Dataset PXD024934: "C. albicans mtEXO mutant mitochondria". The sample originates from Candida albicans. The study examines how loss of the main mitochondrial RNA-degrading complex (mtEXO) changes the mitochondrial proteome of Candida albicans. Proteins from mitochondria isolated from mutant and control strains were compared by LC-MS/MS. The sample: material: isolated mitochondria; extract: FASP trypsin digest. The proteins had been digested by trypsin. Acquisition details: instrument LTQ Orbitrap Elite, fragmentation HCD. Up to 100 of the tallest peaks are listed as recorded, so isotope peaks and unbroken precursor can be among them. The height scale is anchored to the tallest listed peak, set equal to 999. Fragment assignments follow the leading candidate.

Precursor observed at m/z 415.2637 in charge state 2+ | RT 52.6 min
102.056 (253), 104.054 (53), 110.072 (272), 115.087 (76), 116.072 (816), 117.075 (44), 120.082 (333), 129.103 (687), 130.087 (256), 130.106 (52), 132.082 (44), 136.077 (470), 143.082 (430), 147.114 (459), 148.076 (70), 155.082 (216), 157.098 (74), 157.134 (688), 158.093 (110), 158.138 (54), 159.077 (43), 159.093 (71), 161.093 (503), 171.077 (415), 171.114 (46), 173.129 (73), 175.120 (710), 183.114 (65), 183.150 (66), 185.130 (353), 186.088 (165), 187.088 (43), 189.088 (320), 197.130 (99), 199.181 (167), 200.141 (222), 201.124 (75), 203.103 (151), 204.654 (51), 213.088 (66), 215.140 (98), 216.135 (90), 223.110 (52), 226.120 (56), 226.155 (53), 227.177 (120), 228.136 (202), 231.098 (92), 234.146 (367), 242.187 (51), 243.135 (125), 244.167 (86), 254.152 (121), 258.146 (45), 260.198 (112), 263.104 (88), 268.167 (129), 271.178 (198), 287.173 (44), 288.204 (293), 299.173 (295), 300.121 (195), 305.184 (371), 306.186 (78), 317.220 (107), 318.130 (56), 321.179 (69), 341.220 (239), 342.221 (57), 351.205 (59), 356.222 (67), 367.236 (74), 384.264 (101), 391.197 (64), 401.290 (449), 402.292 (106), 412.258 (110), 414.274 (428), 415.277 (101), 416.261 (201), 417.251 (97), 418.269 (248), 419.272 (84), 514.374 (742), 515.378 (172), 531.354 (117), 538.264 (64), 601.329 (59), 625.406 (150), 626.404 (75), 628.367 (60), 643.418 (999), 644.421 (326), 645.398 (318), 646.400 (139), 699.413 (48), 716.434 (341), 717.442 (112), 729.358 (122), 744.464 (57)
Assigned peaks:
mz,ion
129.103,y1-H2O
130.087,y1-NH3
130.106,y1-H2O+i
147.114,y1
157.134,a2
158.138,a2+i
185.130,b2
201.124,y4-NH3(2+)
216.135,y2-H2O
234.146,y2
271.178,a3
287.173,y3-H2O
299.173,b3
305.184,y3
306.186,y3+i
341.220,int. NLL
342.221,int. NLL+i
384.264,a4
412.258,b4
418.269,y4
419.272,y4+i
531.354,y5
628.367,y6-NH3
645.398,y6
646.400,y6+i
699.413,y7-NH3
716.434,y7
717.442,y7+i
Sequence: LANLLASK (prob. 0.99)
Mods: none; Formula: C37H68N10O11; Precursor error: +7.2 ppm; Matched intensity: 32%; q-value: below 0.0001; Protein match: ATPase expression protein 1 (AEP1, A0A1D8PPI1); Residues: 273-280; Organism: Candida albicans